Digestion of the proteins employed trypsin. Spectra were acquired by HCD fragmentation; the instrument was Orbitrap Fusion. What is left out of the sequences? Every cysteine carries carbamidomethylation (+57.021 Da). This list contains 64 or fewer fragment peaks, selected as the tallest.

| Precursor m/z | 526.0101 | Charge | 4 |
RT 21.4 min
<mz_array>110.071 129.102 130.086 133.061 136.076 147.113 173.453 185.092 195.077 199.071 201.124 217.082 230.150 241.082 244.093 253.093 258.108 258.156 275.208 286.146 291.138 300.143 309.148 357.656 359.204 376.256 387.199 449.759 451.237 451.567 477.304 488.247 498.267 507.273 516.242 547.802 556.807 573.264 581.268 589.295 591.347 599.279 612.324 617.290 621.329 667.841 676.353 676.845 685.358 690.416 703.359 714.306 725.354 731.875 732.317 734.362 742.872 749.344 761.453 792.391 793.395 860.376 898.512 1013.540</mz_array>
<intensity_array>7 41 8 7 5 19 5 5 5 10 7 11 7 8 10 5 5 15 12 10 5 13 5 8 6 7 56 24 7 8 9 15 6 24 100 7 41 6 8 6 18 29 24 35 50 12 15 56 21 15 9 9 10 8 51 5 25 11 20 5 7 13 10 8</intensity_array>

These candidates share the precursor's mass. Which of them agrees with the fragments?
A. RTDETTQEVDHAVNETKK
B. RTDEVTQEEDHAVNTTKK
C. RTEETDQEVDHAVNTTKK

Option: C; peptide: RTEETDQEVDHAVNTTKK. Ion matches (b and y): 4 for A, 12 for B and 23 for C.

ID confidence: 0.99
Annotated peaks:
m/z 147.113: y1
m/z 275.208: y2
m/z 376.256: y3
m/z 477.304: y4
m/z 591.347: y5
m/z 690.416: y6
m/z 761.453: y7
m/z 898.512: y8
m/z 449.759: y8++
m/z 1013.540: y9
m/z 507.273: y9++
m/z 556.807: y10++
m/z 621.329: y11++
m/z 685.358: y12++
m/z 742.872: y13++
m/z 793.395: y14++
m/z 258.156: b2
m/z 387.199: b3
m/z 516.242: b4
m/z 617.290: b5
m/z 309.148: b5++
m/z 732.317: b6
m/z 860.376: b7
m/z 129.102: y1-H2O
m/z 130.086: y1-NH3
m/z 230.150: y4-H2O++
m/z 498.267: y9-H2O++
m/z 547.802: y10-H2O++
m/z 612.324: y11-H2O++
m/z 676.353: y12-H2O++
m/z 676.845: y12-NH3++
m/z 734.362: y13-NH3++
m/z 599.279: b5-H2O
m/z 300.143: b5-H2O++
m/z 714.306: b6-H2O
m/z 357.656: b6-H2O++
m/z 359.204: a3
m/z 488.247: a4
m/z 589.295: a5
m/z 199.071: internal TD-H2O
m/z 217.082: internal TD
m/z 244.093: internal DQ
m/z 253.093: internal DH
m/z 258.108: internal QE
m/z 110.071: imm(H)